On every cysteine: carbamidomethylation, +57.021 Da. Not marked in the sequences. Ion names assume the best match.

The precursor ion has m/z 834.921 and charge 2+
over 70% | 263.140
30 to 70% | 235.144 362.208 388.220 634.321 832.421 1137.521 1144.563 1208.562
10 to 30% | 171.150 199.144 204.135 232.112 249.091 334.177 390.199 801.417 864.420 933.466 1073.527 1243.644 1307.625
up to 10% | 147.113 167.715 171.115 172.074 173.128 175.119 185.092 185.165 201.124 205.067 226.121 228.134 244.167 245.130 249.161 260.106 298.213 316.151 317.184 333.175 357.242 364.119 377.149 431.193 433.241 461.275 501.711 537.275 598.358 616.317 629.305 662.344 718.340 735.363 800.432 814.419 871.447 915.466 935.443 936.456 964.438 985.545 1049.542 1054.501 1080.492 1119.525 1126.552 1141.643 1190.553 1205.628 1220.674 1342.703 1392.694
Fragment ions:
147.113	y1
204.135	y2
333.175	y3
390.199	y4
537.275	y5
634.321	y6
735.363	y7
832.421	y8
933.466	y9
1080.492	y10
1137.521	y11
1208.562	y12
1307.625	y13
263.140	b2
362.208	b3
461.275	b4
316.151	y3-NH3
616.317	y6-H2O
718.340	y7-NH3
814.419	y8-H2O
915.466	y9-H2O
1073.527	y11-CH4SO
1119.525	y11-H2O
1144.563	y12-CH4SO
1190.553	y12-H2O
1342.703	y14-CH4SO
245.130	b2-H2O
235.144	a2
171.115	int. VA
171.150	int. VV-CO
199.144	int. VV
228.134	int. VAG
249.091	int. M(ox)T
298.213	int. VVV
377.149	int. AGM(ox)T
431.193	int. PFGE
First choice: YVVVAGM(ox)TPTPFGEGK (confidence 99%)
Intensity explained: 70%
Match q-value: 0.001

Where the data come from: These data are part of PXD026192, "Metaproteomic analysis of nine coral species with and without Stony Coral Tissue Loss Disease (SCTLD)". Enzymatic digestion was performed using trypsin. The instrument in this experiment was Orbitrap Fusion Lumos.